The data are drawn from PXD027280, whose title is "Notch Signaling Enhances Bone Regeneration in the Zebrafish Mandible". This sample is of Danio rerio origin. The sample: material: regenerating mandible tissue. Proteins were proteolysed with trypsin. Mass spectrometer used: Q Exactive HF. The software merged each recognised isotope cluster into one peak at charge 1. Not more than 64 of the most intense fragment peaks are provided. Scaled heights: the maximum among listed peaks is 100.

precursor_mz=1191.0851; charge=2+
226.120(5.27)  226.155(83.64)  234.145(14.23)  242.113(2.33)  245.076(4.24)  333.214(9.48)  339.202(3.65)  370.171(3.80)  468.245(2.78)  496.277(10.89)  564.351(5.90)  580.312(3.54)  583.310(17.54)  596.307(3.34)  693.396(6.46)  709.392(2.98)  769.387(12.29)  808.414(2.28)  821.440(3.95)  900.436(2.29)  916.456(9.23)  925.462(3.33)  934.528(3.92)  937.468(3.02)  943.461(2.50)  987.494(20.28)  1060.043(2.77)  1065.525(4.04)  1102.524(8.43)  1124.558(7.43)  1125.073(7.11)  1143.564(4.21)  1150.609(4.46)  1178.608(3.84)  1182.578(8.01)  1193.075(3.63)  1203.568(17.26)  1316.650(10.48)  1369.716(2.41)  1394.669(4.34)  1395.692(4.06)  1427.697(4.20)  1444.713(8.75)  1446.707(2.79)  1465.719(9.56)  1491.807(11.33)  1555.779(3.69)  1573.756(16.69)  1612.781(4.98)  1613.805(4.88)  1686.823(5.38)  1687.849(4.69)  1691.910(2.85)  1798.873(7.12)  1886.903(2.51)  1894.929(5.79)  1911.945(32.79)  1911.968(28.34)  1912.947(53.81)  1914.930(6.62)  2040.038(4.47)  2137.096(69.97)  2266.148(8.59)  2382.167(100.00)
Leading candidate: RSQSETQVADTEQSRIATAM[Oxidation]R
ID confidence: 0.20
Competing matches: GIPSDIDAAFQ[Deamidated]DRFGFAHFLR 0.20; something else 0.60
The fragments do not clearly separate these candidates.
Precursor neutral mass: 2380.156 Da
Peak labels under the best match: 900.436 -> b16-NH3 2+, 916.456 -> b8, 987.494 -> b9, 1102.524 -> b10, 1178.608 -> y10, 1182.578 -> parent-NH3 2+, 1203.568 -> b11, 1394.669 -> y12, 1465.719 -> y13, 1798.873 -> b16-H2O